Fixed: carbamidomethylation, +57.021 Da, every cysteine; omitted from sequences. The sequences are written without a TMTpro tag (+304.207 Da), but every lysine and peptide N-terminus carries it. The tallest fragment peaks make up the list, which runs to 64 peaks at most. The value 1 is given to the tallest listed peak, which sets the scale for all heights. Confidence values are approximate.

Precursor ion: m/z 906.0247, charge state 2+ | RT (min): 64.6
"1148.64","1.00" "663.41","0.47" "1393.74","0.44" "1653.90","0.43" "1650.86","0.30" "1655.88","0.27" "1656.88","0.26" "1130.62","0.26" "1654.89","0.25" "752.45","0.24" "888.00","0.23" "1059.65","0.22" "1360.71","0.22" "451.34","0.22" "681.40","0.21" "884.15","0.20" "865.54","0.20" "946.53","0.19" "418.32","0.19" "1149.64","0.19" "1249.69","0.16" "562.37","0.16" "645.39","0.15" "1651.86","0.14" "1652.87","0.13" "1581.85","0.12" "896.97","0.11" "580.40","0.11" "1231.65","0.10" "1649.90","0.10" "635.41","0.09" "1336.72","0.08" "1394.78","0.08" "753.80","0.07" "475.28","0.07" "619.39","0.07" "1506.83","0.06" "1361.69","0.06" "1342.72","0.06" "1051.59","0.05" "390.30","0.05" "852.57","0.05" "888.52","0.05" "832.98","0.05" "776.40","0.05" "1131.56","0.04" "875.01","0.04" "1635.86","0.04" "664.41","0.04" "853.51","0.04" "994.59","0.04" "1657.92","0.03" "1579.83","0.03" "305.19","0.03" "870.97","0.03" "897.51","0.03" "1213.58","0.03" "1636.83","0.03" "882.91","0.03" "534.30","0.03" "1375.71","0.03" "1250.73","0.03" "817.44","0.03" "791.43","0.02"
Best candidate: LGSTPGEIATEK [firm]
Mods: only the fixed ones | Elemental formula: C67[13C]14H137N15[15N]4O26 | Calculated mass: 1810.0333 Da | Mass error: +0.8 ppm | Bond coverage: 11 of 11 | Protein match: Dihydrofolate synthase/folylpolyglutamate synthase (KY5_2728c, A0A291Q898) | Precursor neutral mass: 1810.035 Da | Residues whose order the peaks leave open: none
Annotated peaks: y1 +K (451.34) | y2 +E (580.40) | y3 +T (681.40) | y4 +A (752.45) | y5 +I (865.54) | y6 +E (994.59) | y7 +G (1051.59) | y8 +P (1148.64) | y9 +T (1249.69) | y10 +S (1336.72) | y11 +G (1393.74) | b1 +L (418.32) | b2 +G (475.28) | b3 +S (562.37) | b4 +T (663.41) | b6 +PG (817.44) | b7 +E (946.53) | b8 +I (1059.65) | b9 +A (1130.62) | b10 +T (1231.65) | b11 +E (1360.71) | y11-18 (1375.71) | b4-18 (645.39) | b10-18 (1213.58) | b11-18 (1342.72) | a1 (390.30) | a3 (534.30) | a4 (635.41) | prec-18^2 (896.97) | y8 isotope (1149.64) | y9 isotope (1250.73) | b11 isotope (1361.69) | y11 isotope (1394.78)

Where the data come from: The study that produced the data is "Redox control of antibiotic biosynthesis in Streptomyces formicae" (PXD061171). The sample comes from Streptomyces formicae. Sample conditions: material: whole-cell biomass; medium: SFM agar; time: 5 days growth. The enzyme used for digestion was trypsin. Which instrument and fragmentation? Orbitrap Eclipse and CID. The fragment scans are low resolution (about ±0.5 m/z).